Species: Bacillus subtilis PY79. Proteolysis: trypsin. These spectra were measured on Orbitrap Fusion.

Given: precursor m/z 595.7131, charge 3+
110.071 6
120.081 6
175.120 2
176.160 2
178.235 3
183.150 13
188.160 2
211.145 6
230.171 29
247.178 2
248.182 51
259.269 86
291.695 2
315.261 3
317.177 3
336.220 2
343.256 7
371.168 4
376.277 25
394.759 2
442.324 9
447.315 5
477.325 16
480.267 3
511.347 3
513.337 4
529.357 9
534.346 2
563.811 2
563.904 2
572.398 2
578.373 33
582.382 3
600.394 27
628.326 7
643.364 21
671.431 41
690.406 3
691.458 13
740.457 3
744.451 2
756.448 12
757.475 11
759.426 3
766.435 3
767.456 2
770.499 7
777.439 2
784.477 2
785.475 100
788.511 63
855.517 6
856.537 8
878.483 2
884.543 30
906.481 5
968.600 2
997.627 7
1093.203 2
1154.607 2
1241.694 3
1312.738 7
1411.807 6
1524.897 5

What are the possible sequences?
(tmt)-LVSAANVLPLTTK(tmt)
Probability: 99%
Also possible: none

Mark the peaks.
internal LP-CO = 183.150, internal LP = 211.145, whole tag = 230.171, a1+ = 315.261, b1+ = 343.256, y1+ = 376.277, y5++ = 394.759, b2+ = 442.324, y2+ = 477.325, b3-H2O+ = 511.347, b3+ = 529.357, a4+ = 572.398, y3+ = 578.373, b4-H2O+ = 582.382, b4+ = 600.394, b5+ = 671.431, y4+ = 691.458, a6+ = 757.475, y5-H2O+ = 770.499, b6+ = 785.475, y5+ = 788.511, b7+ = 884.543, b8+ = 997.627
Apparently also in the isolation window: (tmt)-ANLDLVLVAANAK(tmt)PPVC(cam)R/4 at m/z 595.60, with y1+ = 175.120, y5+ = 628.326, b4+ = 643.364, b5+ = 756.448, b6+ = 855.517, b7+ = 968.600, y10+ = 1312.738, y11+ = 1411.807, y12+ = 1524.897